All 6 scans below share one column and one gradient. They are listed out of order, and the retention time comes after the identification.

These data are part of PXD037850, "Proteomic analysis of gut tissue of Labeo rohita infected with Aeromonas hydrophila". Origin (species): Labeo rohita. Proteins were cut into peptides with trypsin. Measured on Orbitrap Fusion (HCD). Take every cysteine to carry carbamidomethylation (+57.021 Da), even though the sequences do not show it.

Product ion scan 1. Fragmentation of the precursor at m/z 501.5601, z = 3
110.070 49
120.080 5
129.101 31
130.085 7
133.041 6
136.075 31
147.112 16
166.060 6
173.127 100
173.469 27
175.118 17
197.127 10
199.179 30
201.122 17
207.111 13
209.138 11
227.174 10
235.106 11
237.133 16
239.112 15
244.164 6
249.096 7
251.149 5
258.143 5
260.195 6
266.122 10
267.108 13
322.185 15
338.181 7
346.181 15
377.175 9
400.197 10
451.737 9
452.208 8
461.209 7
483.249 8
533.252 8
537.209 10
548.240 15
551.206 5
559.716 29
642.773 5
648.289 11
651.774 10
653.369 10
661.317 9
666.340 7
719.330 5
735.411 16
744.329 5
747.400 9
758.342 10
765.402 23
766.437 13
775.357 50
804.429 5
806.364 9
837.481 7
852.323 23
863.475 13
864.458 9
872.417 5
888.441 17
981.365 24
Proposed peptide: SLAIHESGCSDNGR
Estimated confidence: firm, 99%
Close rivals: nothing close
Peak annotations: 175.118 (y1), 346.181 (y3), 461.209 (y4), 548.240 (y5), 852.323 (y8), 981.365 (y9), 559.716 (y10 2+), 651.774 (y12 2+), 201.122 (b2), 551.206 (y10-NH3 2+), 642.773 (y12-H2O 2+), 173.127 (a2), 244.164 (a3), 322.185 (internal AIH), 110.070 (Imm-H), 133.041 (Imm-C(cam))
Elution time: 25.9 minutes

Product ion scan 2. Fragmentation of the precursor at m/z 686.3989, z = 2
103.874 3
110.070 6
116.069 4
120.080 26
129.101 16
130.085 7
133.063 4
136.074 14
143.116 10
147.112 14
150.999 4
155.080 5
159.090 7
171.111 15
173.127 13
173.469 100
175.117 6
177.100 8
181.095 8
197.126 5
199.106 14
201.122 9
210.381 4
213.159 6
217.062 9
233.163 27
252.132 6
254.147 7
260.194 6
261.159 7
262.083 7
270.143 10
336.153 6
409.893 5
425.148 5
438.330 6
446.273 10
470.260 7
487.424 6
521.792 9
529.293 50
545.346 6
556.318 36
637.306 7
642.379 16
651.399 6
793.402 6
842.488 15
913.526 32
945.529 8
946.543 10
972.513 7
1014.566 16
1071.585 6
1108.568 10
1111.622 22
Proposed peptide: LFPTASLLPGVEK
Estimated confidence: firm, 99%
Close rivals: nothing close
Peak annotations: 147.112 (y1), 529.293 (y5), 642.379 (y6), 842.488 (y8), 913.526 (y9), 1014.566 (y10), 1111.622 (y11), 556.318 (y11 2+), 261.159 (b2), 129.101 (y1-H2O), 130.085 (y1-NH3), 233.163 (a2), 252.132 (internal PTA-H2O), 254.147 (internal PGV), 270.143 (internal PTA), 470.260 (internal PTASL), 120.080 (Imm-F)
Elution time: 80.2 minutes

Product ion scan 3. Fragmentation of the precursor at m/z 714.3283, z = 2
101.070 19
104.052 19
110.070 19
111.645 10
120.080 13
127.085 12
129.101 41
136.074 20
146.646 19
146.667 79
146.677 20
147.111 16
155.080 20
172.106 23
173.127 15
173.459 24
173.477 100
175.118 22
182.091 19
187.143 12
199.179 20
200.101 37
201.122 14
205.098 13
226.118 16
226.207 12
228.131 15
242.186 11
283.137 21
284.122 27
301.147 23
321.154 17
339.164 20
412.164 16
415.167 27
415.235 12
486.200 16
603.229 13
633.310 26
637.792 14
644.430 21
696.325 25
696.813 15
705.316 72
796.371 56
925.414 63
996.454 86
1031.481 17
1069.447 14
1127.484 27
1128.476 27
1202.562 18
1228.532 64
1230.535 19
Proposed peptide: QATMAEYEETVR
Estimated confidence: firm, 99%
Close rivals: nothing close
Peak annotations: 175.118 (y1), 633.310 (y5), 796.371 (y6), 925.414 (y7), 996.454 (y8), 1127.484 (y9), 1228.532 (y10), 200.101 (b2), 301.147 (b3), 182.091 (b2-H2O), 283.137 (b3-H2O), 284.122 (b3-NH3), 415.167 (b4-NH3), 486.200 (b5-NH3), 101.070 (a1), 172.106 (a2), 705.316 (precursor-H2O 2+), 173.127 (internal TV-CO), 201.122 (internal TV), 104.052 (Imm-M), 136.074 (Imm-Y)
Elution time: 48.1 minutes

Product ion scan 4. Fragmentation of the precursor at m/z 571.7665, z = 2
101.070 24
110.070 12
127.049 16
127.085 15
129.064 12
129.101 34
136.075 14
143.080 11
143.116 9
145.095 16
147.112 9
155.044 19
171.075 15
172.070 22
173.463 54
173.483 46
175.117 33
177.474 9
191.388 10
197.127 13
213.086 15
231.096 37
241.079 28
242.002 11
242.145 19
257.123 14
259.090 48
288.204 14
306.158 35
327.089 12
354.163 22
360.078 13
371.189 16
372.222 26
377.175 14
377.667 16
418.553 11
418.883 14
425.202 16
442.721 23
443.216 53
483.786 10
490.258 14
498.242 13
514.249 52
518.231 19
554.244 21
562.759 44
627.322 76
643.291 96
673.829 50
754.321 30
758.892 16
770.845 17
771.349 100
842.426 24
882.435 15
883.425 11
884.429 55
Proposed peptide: EELQEAHMR
Estimated confidence: firm, 99%
Close rivals: nothing close
Peak annotations: 175.117 (y1), 306.158 (y2), 443.216 (y3), 514.249 (y4), 643.291 (y5), 771.349 (y6), 884.429 (y7), 442.721 (y7 2+), 259.090 (b2), 425.202 (y3-H2O), 754.321 (y6-NH3), 377.175 (y6-H2O 2+), 377.667 (y6-NH3 2+), 241.079 (b2-H2O), 354.163 (b3-H2O), 231.096 (a2), 562.759 (precursor-H2O 2+), 242.145 (internal LQ), 371.189 (internal ELQ), 101.070 (Imm-Q), 110.070 (Imm-H)
Elution time: 26.3 minutes

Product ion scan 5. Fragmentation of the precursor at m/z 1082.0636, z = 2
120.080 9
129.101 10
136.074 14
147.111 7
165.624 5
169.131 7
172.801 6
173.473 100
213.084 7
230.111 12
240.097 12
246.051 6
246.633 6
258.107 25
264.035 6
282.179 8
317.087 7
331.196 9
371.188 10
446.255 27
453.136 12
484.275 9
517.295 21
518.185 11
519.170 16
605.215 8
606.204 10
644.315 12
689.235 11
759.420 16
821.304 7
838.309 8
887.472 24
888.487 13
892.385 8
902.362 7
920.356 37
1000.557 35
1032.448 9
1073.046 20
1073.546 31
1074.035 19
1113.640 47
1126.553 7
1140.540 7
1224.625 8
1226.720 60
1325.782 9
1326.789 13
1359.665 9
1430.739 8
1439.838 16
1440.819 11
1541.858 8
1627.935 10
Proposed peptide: QEYDSTNVILLQELAGLEK
Estimated confidence: firm, 99%
Close rivals: nothing close
Peak annotations: 147.111 (y1), 446.255 (y4), 517.295 (y5), 759.420 (y7), 887.472 (y8), 1000.557 (y9), 1113.640 (y10), 1226.720 (y11), 1325.782 (y12), 1439.838 (y13), 1627.935 (y15), 258.107 (b2), 838.309 (b7), 129.101 (y1-H2O), 240.097 (b2-H2O), 518.185 (b4-H2O), 519.170 (b4-NH3), 605.215 (b5-H2O), 606.204 (b5-NH3), 821.304 (b7-NH3), 920.356 (b8-NH3), 1032.448 (b9-H2O), 230.111 (a2), 1073.046 (precursor-H2O 2+), 1073.546 (precursor-NH3 2+), 371.188 (internal LQE), 484.275 (internal LLQE), 136.074 (Imm-Y), 1326.789 (y12 M+1)
Elution time: 96.7 minutes

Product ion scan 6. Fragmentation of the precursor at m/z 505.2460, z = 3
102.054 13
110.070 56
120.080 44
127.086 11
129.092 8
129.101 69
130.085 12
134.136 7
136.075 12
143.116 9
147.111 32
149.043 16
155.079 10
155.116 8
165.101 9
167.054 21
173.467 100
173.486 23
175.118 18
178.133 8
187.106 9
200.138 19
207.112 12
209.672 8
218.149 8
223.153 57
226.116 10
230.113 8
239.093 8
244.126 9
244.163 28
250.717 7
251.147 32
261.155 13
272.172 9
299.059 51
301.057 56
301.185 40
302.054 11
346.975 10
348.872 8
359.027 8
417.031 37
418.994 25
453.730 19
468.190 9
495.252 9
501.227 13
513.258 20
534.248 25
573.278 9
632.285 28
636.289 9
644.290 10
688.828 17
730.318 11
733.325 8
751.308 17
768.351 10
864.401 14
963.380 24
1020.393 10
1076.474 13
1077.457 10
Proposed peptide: HIFATCRDPDGPK
Estimated confidence: firm, 99%
Close rivals: nothing close
Peak annotations: 147.111 (y1), 244.163 (y2), 301.185 (y3), 513.258 (y5), 632.285 (y11 2+), 688.828 (y12 2+), 251.147 (b2), 730.318 (b6), 501.227 (b8 2+), 129.101 (y1-H2O), 130.085 (y1-NH3), 495.252 (y5-H2O), 223.153 (a2), 110.070 (Imm-H), 120.080 (Imm-F)
Elution time: 27.7 minutes